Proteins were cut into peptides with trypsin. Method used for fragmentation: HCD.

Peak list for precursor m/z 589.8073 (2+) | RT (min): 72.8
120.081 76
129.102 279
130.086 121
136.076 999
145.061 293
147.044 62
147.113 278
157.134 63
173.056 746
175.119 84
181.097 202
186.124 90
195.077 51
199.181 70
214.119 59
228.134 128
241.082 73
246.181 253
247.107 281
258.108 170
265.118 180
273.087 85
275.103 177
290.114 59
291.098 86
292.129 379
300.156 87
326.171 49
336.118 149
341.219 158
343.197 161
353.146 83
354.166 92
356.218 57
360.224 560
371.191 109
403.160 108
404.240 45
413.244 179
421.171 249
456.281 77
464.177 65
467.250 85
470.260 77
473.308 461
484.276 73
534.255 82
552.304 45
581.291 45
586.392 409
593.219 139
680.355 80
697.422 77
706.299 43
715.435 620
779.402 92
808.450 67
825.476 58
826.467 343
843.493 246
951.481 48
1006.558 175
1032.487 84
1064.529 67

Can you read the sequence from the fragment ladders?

Neutral mass 1177.600 Da (precursor m/z 589.8073, 2+).

The y ladder begins at 19.018 (water plus a proton) and is read from the C-terminus:
y1 147.113: +128.095 = K
y2 246.181: +99.068 = V
y3 360.224: +114.043 = N
y4 473.308: +113.084 = L/I
y5 586.392: +113.084 = L/I
y6 715.435: +129.043 = E
y7 843.493: +128.058 = Q
y8 1006.558: +163.065 = Y
Remaining mass between the last y ion and MH+: 172.05 = perhaps D + G (order unknown)

b series from the N-terminal end, starting value H+ (1.007):
b ion 173.056: +172.049 = perhaps D + G (order unknown)
b ion 336.118: +163.062 = Y
b ion 464.177: +128.059 = Q
b ion 593.219: +129.042 = E
b ion 706.299: +113.080 = L/I

Together the steps give (172.049 Da)YQELLNVK, with each open stretch written as its mass. I and L are not distinguished.

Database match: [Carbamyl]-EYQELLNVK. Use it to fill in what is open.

Gap 172.049 -> [Carbamyl]-E (172.048)
Calculated mass 1177.598 Da; observed 1177.600 Da.

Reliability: very high, 99%
Annotation:
129.102: y1-H2O
130.086: y1-NH3
136.076: Y immonium
145.061: a1
147.113: y1
173.056: b1
186.124: internal-NV-CO
214.119: internal-NV
228.134: internal-LN
246.181: y2
258.108: internal-QE
292.129: internal-YQ
336.118: b2
341.219: internal-LLN
343.197: y3-NH3
356.218: internal-ELL
360.224: y3
371.191: internal-QEL
403.160: internal-YQE-H2O
413.244: y7-H2O²⁺
421.171: internal-YQE
456.281: y4-NH3
464.177: b3
470.260: internal-ELLN
473.308: y4
484.276: internal-QELL
534.255: internal-YQEL
581.291: precursor-NH3²⁺
586.392: y5
593.219: b4
697.422: y6-H2O
706.299: b5
715.435: y6
825.476: y7-H2O
826.467: y7-NH3
843.493: y7
1006.558: y8